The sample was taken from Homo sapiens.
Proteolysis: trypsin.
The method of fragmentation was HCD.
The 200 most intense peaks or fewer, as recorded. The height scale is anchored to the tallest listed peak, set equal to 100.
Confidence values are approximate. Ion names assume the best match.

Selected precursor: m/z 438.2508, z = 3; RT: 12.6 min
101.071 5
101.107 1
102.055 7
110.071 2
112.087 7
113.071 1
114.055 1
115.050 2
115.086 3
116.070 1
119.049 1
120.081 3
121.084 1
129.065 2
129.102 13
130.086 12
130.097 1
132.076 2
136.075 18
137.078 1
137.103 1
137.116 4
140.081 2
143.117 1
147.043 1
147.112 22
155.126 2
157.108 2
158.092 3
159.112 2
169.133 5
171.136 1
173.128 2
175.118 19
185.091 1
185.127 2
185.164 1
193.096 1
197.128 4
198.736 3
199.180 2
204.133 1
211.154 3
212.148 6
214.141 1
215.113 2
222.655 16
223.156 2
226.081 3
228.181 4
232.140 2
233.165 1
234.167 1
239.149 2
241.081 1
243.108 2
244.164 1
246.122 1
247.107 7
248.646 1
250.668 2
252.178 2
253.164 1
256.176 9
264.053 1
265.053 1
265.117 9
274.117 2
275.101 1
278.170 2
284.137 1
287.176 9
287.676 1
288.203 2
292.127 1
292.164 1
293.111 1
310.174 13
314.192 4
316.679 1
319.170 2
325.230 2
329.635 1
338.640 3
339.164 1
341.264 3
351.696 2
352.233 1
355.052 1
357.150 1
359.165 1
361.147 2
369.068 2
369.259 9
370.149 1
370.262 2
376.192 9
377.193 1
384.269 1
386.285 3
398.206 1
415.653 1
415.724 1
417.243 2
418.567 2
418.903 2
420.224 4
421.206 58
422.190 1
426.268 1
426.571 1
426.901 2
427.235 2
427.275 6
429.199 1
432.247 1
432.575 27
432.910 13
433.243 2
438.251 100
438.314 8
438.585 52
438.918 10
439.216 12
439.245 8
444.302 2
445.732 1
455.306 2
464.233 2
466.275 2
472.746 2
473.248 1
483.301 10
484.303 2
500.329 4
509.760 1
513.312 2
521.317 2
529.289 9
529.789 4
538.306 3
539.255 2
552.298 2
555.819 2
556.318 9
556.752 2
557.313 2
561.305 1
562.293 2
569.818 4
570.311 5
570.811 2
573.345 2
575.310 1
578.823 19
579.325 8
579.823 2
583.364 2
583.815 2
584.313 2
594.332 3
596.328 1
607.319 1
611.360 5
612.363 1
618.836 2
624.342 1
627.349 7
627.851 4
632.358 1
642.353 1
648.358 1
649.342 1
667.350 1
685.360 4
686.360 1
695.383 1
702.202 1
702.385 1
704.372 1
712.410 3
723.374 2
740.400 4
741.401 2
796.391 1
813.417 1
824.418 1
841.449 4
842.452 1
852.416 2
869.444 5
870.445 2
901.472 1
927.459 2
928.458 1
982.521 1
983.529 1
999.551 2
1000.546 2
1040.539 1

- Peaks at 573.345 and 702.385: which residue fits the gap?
  The gap equals 129.040 and corresponds to glutamate (E), which has a residue mass of 129.043.

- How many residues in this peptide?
  Length: 10 residues.

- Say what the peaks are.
  175.118 is y1 | 444.302 is y3 | 222.655 is y3 2+ | 573.345 is y4 | 287.176 is y4 2+ | 702.385 is y5 | 351.696 is y5 2+ | 415.724 is y6 2+ | 472.746 is y7 2+ | 529.289 is y8 2+ | 578.823 is y9 2+ | 256.176 is b2 | 369.259 is b3 | 483.301 is b4 | 611.360 is b5 | 740.400 is b6 | 869.444 is b7 | 982.521 is b8 | 569.818 is b9 2+ | 157.108 is y1-H2O | 158.092 is y1-NH3 | 314.192 is y2-NH3 | 427.275 is y3-NH3 | 214.141 is y3-NH3 2+ | 556.318 is y4-NH3 | 278.170 is y4-H2O 2+ | 685.360 is y5-NH3 | 813.417 is y6-NH3 | 927.459 is y7-NH3 | 464.233 is y7-NH3 2+ | 1040.539 is y8-NH3 | 570.311 is y9-NH3 2+ | 239.149 is b2-NH3 | 120.081 is b2-NH3 2+ | 352.233 is b3-NH3 | 466.275 is b4-NH3 | 594.332 is b5-NH3 | 723.374 is b6-NH3 | 852.416 is b7-NH3 | 561.305 is b9-NH3 2+ | 228.181 is a2 | 341.264 is a3 | 455.306 is a4 | 583.364 is a5 | 712.410 is a6 | 841.449 is a7 | 432.247 is prec-H2O 3+ | 432.575 is prec-NH3 3+ | 438.251 is prec 3+ | 215.113 is int NQ-CO | 243.108 is int NQ | 101.071 is Q immonium | 102.055 is E immonium | 112.087 is R-NH3 immonium | 223.156 is y3 2+ M+1 | 287.676 is y4 2+ M+1 | 370.262 is b3 M+1 | 432.910 is prec-NH3 3+ M+1 | 433.243 is prec-NH3 3+ M+2 | 438.585 is prec 3+ M+1 | 438.918 is prec 3+ M+2 | 473.248 is y7 2+ M+1 | 484.303 is b4 M+1 | 529.789 is y8 2+ M+1 | 570.811 is y9-NH3 2+ M+1 | 579.325 is y9 2+ M+1 | 579.823 is y9 2+ M+2 | 612.363 is b5 M+1 | 686.360 is y5-NH3 M+1 | 741.401 is b6 M+1 | 842.452 is a7 M+1 | 870.445 is b7 M+1 | 928.458 is y7-NH3 M+1 | 983.529 is b8 M+1

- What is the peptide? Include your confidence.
  * RVINQEELRR [0.99]

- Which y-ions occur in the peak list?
  y1, y3, y4, y5, y6, y7, y8 and y9.